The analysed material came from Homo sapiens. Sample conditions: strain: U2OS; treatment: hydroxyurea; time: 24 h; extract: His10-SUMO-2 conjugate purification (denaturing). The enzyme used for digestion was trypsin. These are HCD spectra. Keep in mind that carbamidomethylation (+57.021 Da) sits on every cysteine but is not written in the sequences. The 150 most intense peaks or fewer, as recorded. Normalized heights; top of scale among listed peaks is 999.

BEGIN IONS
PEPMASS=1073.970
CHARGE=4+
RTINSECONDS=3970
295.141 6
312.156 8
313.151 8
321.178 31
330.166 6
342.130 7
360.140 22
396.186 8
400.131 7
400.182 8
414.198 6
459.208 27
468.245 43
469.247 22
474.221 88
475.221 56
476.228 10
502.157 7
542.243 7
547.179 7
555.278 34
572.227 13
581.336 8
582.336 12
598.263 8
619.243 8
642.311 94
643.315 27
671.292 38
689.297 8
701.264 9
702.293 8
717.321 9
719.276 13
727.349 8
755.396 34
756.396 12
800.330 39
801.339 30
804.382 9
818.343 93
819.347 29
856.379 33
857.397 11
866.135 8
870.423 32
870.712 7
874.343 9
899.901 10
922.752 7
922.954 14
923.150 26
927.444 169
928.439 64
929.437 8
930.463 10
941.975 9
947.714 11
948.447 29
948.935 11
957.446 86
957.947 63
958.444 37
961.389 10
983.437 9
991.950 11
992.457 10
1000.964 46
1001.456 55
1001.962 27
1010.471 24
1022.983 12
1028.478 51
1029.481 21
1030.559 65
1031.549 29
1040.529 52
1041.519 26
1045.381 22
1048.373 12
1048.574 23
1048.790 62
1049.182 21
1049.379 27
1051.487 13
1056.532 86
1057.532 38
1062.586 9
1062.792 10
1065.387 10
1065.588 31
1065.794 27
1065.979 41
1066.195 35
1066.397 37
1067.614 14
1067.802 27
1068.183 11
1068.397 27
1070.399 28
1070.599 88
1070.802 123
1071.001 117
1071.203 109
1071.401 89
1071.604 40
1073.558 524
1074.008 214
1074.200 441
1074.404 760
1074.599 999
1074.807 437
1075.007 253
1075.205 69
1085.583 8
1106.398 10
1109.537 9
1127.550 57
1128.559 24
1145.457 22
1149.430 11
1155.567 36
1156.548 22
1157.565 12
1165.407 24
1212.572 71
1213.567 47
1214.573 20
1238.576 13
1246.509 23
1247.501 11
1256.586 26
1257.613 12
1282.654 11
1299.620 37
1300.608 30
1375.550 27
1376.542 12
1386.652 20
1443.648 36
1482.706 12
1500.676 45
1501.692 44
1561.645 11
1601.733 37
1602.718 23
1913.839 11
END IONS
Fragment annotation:
  312.156 b3-H2O
  313.151 y6-NH3++
  321.178 y3
  330.166 b3
  342.130 TEE-H2O internal
  360.140 TEE internal
  400.182 SPSQ internal
  414.198 PSQT internal
  459.208 b4
  468.245 y4
  469.247 y4 isotope
  542.243 b5-H2O
  547.179 ECQE internal
  555.278 y5
  642.311 y6
  643.315 y6 isotope
  671.292 b6-H2O
  689.297 b6
  727.349 PIVECQ internal
  755.396 y7
  756.396 y7 isotope
  800.330 b7-H2O
  801.339 b7-H2O isotope
  818.343 b7
  819.347 b7 isotope
  856.379 y18-H2O++
  870.423 y8
  899.901 y19-H2O++
  927.444 y9
  948.447 y20-H2O++
  948.935 y20-NH3++
  957.446 y20++
  957.947 y20++ isotope
  958.444 y20++ 2nd isotope
  991.950 y21-H2O++
  992.457 y21-H2O++ isotope
  1000.964 y21++
  1010.471 b9-H2O
  1028.478 b9
  1029.481 b9 isotope
  1040.529 y10
  1109.537 b10-H2O
  1127.550 b10
  1128.559 b10 isotope
  1155.567 y11
  1156.548 y24-H2O++
  1212.572 y12
  1213.567 y12 isotope
  1214.573 y12 2nd isotope
  1238.576 b11-H2O
  1256.586 b11
  1299.620 y13
  1386.652 y14
  1443.648 y15
  1500.676 y16
  1501.692 y16 isotope
  1601.733 y17
  1913.839 y20
Top candidate: VTEETEEPIVECQECETEVSPSQTGGSSGDLGDISSFSSK selected as M+1, probability 90%
Calculated mass: 4290.8428 Da
Source protein: TP53-binding protein 1 (TP53BP1, Q12888)
Residues: 1269-1308
Protein's organism: Homo sapiens
Neutral mass: 4291.851 Da (M+1 peak)
Order taken from the database: V1-E3, T5-E6, P8-I9, C12-V19, P21-Q23, S38-K40